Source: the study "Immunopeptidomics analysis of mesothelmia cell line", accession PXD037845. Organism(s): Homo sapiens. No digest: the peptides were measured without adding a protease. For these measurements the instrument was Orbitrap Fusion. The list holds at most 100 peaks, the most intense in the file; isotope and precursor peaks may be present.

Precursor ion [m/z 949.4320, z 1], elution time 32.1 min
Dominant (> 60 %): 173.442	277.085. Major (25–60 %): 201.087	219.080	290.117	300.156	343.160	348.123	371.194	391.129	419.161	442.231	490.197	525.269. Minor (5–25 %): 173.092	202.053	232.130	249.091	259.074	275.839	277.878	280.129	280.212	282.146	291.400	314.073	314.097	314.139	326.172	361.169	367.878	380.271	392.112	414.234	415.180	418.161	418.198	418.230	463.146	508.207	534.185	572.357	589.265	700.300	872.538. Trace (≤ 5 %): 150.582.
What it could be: {"AEVAAM(+15.99)ENV": "99%"}
Monoisotopic mass: 948.4222 Da
Share of listed intensity explained: 53%
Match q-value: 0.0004
Protein match: HMG box transcription factor BBX (BBX, Q8WY36)
Location: 903-911
Order not shown by the fragments: A1-E2, N8-V9
Ions assigned: 173.092 a2, 201.087 b2, 232.130 y2, 290.117 int AAM(+15.99), 300.156 b3, 343.160 y3-H2O, 348.123 int AM(+15.99)E, 361.169 y3, 371.194 b4, 391.129 int M(+15.99)EN, 414.234 a5, 419.161 int AAM(+15.99)E, 442.231 b5, 490.197 y4-H2O, 508.207 y4, 525.269 b6-CH4SO, 589.265 b6, 700.300 b7-H2O